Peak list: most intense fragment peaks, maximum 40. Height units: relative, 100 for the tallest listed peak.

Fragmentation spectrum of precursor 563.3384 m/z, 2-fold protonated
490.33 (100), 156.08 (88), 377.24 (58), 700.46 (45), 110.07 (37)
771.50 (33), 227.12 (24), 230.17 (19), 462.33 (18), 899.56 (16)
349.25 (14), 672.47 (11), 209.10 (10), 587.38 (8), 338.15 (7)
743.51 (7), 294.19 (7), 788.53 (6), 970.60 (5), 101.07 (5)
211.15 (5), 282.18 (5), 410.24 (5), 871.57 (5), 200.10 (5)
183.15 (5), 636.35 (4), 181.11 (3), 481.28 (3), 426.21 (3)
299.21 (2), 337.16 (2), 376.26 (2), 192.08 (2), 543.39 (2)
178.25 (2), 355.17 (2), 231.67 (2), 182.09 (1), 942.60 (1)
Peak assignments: 156.08 y1, 227.12 y2, 355.17 y3, 426.21 y4, 636.35 y6, 377.24 b1, 490.33 b2, 587.38 b3, 700.46 b4, 771.50 b5, 899.56 b6, 970.60 b7, 209.10 y2-H2O, 337.16 y3-H2O, 338.15 y3-NH3, 349.25 a1, 462.33 a2, 672.47 a4, 743.51 a5, 871.57 a6, 942.60 a7, 183.15 int IP-CO, 200.10 int AQ, 211.15 int IP, 282.18 int PLA, 410.24 int PLAQ, 481.28 int PLAQA, 101.07 immonium Q, 110.07 immonium H, 230.17 cleaved tag
Hits:
1. (+229.16)-FIPLAQAH - very high, 99%
PTMs: a TMT 6/10/11-plex tag on the N-terminus; Backbone bonds with an ion: 7 of 7; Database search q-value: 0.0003; Neutral mass: 1124.662 Da

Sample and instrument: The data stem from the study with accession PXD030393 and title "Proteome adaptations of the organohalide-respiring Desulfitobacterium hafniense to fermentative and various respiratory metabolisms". Sample organism: Desulfitobacterium hafniense DCB-2. Recorded for this sample: strain: DCB-2; material: cells; extract: OFF-Gel peptide fraction; fraction: 10. The proteins were cleaved with trypsin. The peptide ions were fragmented by HCD; the mass spectrometer was Orbitrap Fusion Lumos.